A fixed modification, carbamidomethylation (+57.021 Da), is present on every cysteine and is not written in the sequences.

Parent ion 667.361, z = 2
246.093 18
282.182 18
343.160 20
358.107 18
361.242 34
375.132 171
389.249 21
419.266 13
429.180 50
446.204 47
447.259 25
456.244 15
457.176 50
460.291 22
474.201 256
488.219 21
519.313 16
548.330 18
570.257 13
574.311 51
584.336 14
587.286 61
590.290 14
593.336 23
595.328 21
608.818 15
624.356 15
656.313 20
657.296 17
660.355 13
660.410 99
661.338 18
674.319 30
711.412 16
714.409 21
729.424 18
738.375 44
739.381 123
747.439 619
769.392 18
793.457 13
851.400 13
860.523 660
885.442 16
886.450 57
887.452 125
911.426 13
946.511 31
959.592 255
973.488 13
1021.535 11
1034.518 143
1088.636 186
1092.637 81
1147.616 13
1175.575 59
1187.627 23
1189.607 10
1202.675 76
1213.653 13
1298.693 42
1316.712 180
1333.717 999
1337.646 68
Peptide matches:
* MNEVISLWK[hydroxyisobutyryl]K (85%)
* MNEVISLWKK[hydroxyisobutyryl] (5%)
The peaks do not settle the modification site.
Formula: C61H100N14O17S
Backbone bonds with an ion: 8 of 9
Protein: Spectrin alpha chain, non-erythrocytic 1 (Sptan1, P16546)
Residues: 653-662
Taxon: Mus musculus
Observed mass: 1332.707 Da
Order not shown by the fragments: L7-W8
Annotation (top candidate): [(246.093, "b2"), (343.160, "internal NEV"), (358.107, "b3-NH3"), (361.242, "y2"), (375.132, "b3"), (446.204, "a4"), (456.244, "internal NEVI"), (457.176, "b4-NH3"), (474.201, "b4"), (570.257, "b5-NH3"), (587.286, "b5"), (593.336, "y9-NH3^2"), (656.313, "b6-H2O"), (657.296, "b6-NH3"), (660.410, "y4"), (674.319, "b6"), (729.424, "y5-H2O"), (747.439, "y5"), (769.392, "b7-H2O"), (860.523, "y6"), (959.592, "y7"), (973.488, "b8"), (1088.636, "y8"), (1187.627, "b9"), (1202.675, "y9"), (1333.717, "parent")]

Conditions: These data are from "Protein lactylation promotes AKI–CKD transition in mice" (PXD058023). The biological source of the sample is Mus musculus. Conditions of this sample: material: kidney. Enzyme used for proteolysis: trypsin. Source instrument: timsTOF Pro. Where isotope peaks gave a fragment's charge, it was converted to its singly charged m/z.